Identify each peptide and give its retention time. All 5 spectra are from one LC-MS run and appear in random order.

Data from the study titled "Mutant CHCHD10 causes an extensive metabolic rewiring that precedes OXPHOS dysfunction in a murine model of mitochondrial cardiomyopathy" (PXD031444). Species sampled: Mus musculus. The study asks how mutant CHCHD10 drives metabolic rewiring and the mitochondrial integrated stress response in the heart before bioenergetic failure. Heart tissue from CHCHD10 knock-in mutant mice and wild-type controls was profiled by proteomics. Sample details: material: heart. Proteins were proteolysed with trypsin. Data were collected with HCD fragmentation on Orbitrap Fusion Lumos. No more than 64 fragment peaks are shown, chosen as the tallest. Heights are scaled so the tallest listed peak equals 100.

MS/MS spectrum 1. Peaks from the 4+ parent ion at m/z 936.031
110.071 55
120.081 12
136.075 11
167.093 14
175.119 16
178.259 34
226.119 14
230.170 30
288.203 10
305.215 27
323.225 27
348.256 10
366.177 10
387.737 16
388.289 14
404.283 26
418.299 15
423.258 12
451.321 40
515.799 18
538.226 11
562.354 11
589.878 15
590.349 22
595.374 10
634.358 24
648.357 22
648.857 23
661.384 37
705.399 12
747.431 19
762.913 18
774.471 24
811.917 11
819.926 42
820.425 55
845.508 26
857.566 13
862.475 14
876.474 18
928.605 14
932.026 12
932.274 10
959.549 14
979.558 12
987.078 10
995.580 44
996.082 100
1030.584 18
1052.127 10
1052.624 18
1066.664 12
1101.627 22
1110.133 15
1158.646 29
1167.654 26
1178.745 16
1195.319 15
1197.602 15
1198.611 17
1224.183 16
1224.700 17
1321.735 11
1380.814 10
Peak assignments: 175.119 (y1 +R); 288.203 (y2 +L); 857.566 (y4 +HK(+304.21)); 928.605 (y5 +A); 1178.745 (y7 +LH); 589.878 (y7^2); 1380.814 (y9 +SD); 995.580 (y16^2); 1052.127 (y17^2 +L); 404.283 (b1 +(+304.21)-V); 590.349 (b3 +AD); 661.384 (b4 +A); 774.471 (b5 +L); 845.508 (b6 +A); 959.549 (b7 +N); 1030.584 (b8 +A); 1101.627 (b9 +A); 1158.646 (b10 +G); 648.357 (b11^2 +H); 819.926 (b14^2 +LDD); 876.474 (b15^2 +L); 987.078 (y16-NH3^2); 562.354 (a3); 226.119 (int(PGA)); 366.177 (int(HLD)); 110.071 (imm. H); 305.215 (tag ion); 648.857 (b11^2 M+1); 820.425 (b14^2 M+1); 996.082 (y16^2 M+1); 1052.624 (y17^2 M+1)
Top candidate: (+304.21)-VADALANAAGHLDDLPGALSALSDLHAHK(+304.21)LR, 0.90
tR = 104.0 min

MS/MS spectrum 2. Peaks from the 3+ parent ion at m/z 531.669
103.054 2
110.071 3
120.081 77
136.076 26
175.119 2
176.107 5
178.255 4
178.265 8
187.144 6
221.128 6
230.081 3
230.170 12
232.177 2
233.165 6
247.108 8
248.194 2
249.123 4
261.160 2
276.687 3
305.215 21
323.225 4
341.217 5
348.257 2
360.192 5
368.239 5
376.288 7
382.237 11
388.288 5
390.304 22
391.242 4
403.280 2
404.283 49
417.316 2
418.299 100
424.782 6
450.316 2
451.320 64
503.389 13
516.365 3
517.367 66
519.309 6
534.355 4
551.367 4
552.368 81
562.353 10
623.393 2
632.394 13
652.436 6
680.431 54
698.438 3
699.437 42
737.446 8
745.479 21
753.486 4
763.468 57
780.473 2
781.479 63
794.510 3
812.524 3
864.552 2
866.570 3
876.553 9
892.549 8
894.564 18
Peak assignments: 451.320 (y1 +K(+304.21)); 552.368 (y2 +T); 276.687 (y2^2); 699.437 (y3 +F); 812.524 (y4 +L); 404.283 (b1 +(+304.21)-V); 517.367 (b2 +L); 680.431 (b3 +Y); 781.479 (b4 +T); 894.564 (b5 +L); 534.355 (y2-H2O); 341.217 (y3-H2O^2); 794.510 (y4-H2O); 763.468 (b4-H2O); 876.553 (b5-H2O); 376.288 (a1); 652.436 (a3); 753.486 (a4); 866.570 (a5); 221.128 (int(FT-CO)); 233.165 (int(LF-CO)); 249.123 (int(FT)); 261.160 (int(LF)); 120.081 (imm. F); 136.076 (imm. Y); 305.215 (tag ion)
Top candidate: (+304.21)-VLYTLFTK(+304.21), 0.99
tR = 96.4 min

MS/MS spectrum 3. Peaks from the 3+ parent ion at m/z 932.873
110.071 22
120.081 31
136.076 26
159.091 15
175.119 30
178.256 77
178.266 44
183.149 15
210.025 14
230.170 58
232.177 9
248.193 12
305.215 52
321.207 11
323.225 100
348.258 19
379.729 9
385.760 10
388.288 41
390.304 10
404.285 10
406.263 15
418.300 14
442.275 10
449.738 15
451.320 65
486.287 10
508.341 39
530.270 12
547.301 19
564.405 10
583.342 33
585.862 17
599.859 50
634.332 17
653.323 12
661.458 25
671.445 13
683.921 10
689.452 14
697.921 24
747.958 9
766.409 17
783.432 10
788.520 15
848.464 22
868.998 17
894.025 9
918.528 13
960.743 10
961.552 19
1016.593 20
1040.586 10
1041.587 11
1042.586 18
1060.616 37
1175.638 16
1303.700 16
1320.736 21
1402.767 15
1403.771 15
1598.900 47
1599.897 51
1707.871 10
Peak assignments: 175.119 (y1 +R); 547.301 (y4 +PFQ); 634.332 (y5 +S); 848.464 (y7 +TI); 961.552 (y8 +L); 1060.616 (y9 +V); 1175.638 (y10 +D); 1303.700 (y11 +Q); 1402.767 (y12 +V); 1598.900 (y14 +PV); 406.263 (b1 +(+304.21)-T); 653.323 (b3 +SC(+57.02)); 766.409 (b4 +L); 599.859 (b5^2 +K(+304.21)); 697.921 (b7^2 +PV); 868.998 (b10^2 +VQD); 918.528 (b11^2 +V); 530.270 (y4-NH3); 1016.593 (b13-H2O^2); 120.081 (imm. F); 305.215 (tag ion); 1403.771 (y12 M+1); 1599.897 (y14 M+1)
Top candidate: (+304.21)-TSC(+57.02)LK(+304.21)PVVQDVLTISPFQR, 0.99
tR = 96.1 min

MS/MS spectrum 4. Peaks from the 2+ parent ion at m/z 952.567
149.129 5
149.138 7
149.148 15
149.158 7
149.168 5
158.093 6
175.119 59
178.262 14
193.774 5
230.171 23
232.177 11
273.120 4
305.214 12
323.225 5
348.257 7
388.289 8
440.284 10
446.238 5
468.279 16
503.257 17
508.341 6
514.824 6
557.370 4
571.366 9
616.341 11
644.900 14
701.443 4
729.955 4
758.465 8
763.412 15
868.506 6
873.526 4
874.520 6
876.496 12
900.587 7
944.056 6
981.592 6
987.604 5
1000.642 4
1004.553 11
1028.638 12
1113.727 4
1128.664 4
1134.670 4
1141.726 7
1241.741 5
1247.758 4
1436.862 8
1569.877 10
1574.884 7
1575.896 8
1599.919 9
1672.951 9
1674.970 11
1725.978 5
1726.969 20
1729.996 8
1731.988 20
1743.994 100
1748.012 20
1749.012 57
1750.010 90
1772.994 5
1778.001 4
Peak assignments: 175.119 (y1 +R); 446.238 (y4 +GVD); 503.257 (y5 +G); 616.341 (y6 +L); 763.412 (y7 +F); 876.496 (y8 +I); 1004.553 (y9 +Q); 1436.862 (y10 +K(+304.21)); 468.279 (b1 +(+304.21)-Y); 900.587 (b2 +K(+304.21)); 1028.638 (b3 +Q); 1141.726 (b4 +I); 644.900 (b5^2 +F); 701.443 (b6^2 +L); 729.955 (b7^2 +G); 758.465 (b8^2 +G); 158.093 (y1-NH3); 273.120 (y2-NH3); 440.284 (a1); 1000.642 (a3); 1113.727 (a4); 944.056 (parent-NH3^2); 305.214 (tag ion)
Top candidate: (+304.21)-YK(+304.21)QIFLGGVDR, 0.99
tR = 61.6 min

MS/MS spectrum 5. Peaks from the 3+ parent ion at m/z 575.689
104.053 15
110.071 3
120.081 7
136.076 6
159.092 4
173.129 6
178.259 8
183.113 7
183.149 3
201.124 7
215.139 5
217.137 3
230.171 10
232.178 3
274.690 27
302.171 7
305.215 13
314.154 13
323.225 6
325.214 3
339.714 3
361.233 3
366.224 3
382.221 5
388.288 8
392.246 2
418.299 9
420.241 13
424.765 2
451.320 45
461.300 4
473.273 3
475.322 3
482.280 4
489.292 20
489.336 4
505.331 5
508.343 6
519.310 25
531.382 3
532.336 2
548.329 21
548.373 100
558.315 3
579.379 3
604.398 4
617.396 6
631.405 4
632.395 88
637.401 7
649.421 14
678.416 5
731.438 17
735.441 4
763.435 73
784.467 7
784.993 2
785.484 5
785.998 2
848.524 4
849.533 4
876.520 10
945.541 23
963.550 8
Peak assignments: 451.320 (y1 +K(+304.21)); 548.373 (y2 +P); 274.690 (y2^2); 649.421 (y3 +T); 325.214 (y3^2); 849.533 (y5 +SL); 420.241 (b1 +(+304.21)-D); 519.310 (b2 +V); 632.395 (b3 +L); 763.435 (b4 +M); 876.520 (b5 +I); 963.550 (b6 +S); 631.405 (y3-H2O); 945.541 (b6-H2O); 392.246 (a1); 604.398 (a3); 735.441 (a4); 848.524 (a5); 173.129 (int(IS-CO)); 183.113 (int(IS-H2O)); 201.124 (int(IS)); 215.139 (int(LT)); 302.171 (int(SLT)); 104.053 (imm. M); 305.215 (tag ion)
Top candidate: (+304.21)-DVLMISLTPK(+304.21), 0.99
tR = 84.7 min